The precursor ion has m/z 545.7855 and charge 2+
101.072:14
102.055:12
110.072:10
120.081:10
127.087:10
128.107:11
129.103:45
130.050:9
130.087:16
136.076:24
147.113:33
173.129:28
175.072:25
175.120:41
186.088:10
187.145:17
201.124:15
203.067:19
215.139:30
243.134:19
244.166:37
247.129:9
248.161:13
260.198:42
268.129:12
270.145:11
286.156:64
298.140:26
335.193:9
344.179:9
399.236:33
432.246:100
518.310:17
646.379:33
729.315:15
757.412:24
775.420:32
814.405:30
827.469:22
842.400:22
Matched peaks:
147.113 → y1
248.161 → y2
335.193 → y3
432.246 → y4
646.379 → y6
775.420 → y7
203.067 → b2
129.103 → y1-H2O
130.087 → y1-NH3
757.412 → y7-H2O
298.140 → b3-H2O
175.072 → a2
102.055 → immonium E
Suggested sequence: DSLETLPSTK (confidence 0.99)
Modified residues: none
Elemental formula: C46H79N11O19
Monoisotopic mass: 1089.5554 Da
Mass error: +1.0 ppm
Cleavages seen: 7 of 9
Taxon: Homo sapiens
Neutral mass: 1089.556 Da
Stretches of unproven order: D1-S2, T5-L6

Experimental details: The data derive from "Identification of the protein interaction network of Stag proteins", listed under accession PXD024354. The sample analysed here came from Homo sapiens. The sample: strain: HCT116 RAD21-mAID-mClover OsTIR1; material: chromatin-bound protein immunoprecipitate. The proteins had been digested by trypsin. Analysis was carried out on Q Exactive. Note that fragments of known charge are reported as if singly charged.